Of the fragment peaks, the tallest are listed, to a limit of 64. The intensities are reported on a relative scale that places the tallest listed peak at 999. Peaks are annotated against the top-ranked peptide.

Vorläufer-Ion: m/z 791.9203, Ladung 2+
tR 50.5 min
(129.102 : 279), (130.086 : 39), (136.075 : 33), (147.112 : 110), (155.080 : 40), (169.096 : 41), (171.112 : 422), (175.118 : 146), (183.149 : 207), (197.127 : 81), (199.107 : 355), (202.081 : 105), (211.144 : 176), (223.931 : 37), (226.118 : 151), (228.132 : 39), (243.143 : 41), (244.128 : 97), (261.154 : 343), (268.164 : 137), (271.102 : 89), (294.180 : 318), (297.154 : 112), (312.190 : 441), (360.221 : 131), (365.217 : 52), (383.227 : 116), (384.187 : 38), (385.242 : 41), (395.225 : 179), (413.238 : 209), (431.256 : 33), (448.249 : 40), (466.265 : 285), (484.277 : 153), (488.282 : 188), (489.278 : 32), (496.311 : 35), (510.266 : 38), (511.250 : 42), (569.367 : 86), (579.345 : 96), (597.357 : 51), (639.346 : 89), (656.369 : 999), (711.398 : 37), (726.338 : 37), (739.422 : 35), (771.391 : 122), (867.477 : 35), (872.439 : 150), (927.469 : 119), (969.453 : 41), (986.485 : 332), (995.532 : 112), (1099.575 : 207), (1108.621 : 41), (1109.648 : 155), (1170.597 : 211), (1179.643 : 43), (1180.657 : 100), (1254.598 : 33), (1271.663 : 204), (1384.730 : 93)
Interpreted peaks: 147.112 is y1; 261.154 is y2; 360.221 is y3; 431.256 is y4; 488.282 is y5; 656.369 is y7; 771.391 is y8; 872.439 is y9; 986.485 is y10; 1099.575 is y11; 1170.597 is y12; 1271.663 is y13; 1384.730 is y14; 199.107 is b2; 312.190 is b3; 413.238 is b4; 484.277 is b5; 597.357 is b6; 711.398 is b7; 927.469 is b9; 129.102 is y1-H2O; 130.086 is y1-NH3; 243.143 is y2-H2O; 244.128 is y2-NH3; 639.346 is y7-NH3; 969.453 is y10-NH3; 294.180 is b3-H2O; 395.225 is b4-H2O; 466.265 is b5-H2O; 579.345 is b6-H2O; 171.112 is a2; 385.242 is a4; 169.096 is PA internal; 183.149 is PL-CO internal; 211.144 is PL internal; 226.118 is PAG internal; 228.132 is LN internal; 297.154 is PAGA internal; 383.227 is PLTA internal; 496.311 is PLTAL internal; 510.266 is PAGAVN internal
Call: TPLTALNTDPAGAVNK
Probability correct: 99%
Mods: none
Cleavages seen: 13 of 15
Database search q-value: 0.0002
Source protein: DNA-binding protein inhibitor ID-4 (Id4, P41139)
Neutral mass: 1581.826 Da

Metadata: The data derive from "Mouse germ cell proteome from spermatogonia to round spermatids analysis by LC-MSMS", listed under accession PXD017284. Origin (species): Mus musculus. Sample details: material: male germ cells; fraction: fraction 3. Proteins were digested with trypsin. Tandem mass spectra were obtained on Q Exactive HF by means of HCD fragmentation.